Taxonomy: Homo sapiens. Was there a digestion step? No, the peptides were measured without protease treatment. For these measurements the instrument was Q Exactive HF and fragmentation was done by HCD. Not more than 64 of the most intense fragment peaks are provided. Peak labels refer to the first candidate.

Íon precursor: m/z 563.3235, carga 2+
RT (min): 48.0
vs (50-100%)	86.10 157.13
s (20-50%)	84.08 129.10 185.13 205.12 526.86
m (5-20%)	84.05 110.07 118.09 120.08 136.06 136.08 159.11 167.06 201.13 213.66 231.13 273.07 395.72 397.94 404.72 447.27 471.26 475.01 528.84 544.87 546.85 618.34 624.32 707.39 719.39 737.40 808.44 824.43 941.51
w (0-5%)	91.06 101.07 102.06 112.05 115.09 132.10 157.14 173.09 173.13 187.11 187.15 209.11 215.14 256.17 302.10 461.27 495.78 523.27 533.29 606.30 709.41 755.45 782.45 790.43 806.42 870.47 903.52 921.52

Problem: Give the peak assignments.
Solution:
  118.09 y1
  205.12 y2
  755.45 y7
  870.47 y8
  941.51 y9
  471.26 y9^2
  185.13 b2
  256.17 b3
  707.39 b7
  808.44 b8
  404.72 b8^2
  921.52 b9
  461.27 b9^2
  187.11 y2-H2O
  618.34 b6-H2O
  790.43 b8-H2O
  395.72 b8-H2O^2
  903.52 b9-H2O
  495.78 b10-H2O^2
  157.13 a2
  173.09 int AT
  173.13 int LS-CO
  187.15 int TL-CO
  201.13 int LS
  209.11 int HA
  215.14 int TL
  84.08 imm(K-NH3)
  86.10 imm(L/I)
  110.07 imm(H)

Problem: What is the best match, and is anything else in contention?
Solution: ALADKHATLSV - 99%

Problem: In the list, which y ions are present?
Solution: y1, y2, y7, y8 and y9.

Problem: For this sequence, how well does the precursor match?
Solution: The calculated m/z comes out at 563.3168, for an error of +12.0 ppm.

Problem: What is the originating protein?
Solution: Metastasis-associated protein MTA1 (MTA1, Q13330), residues 57 to 67.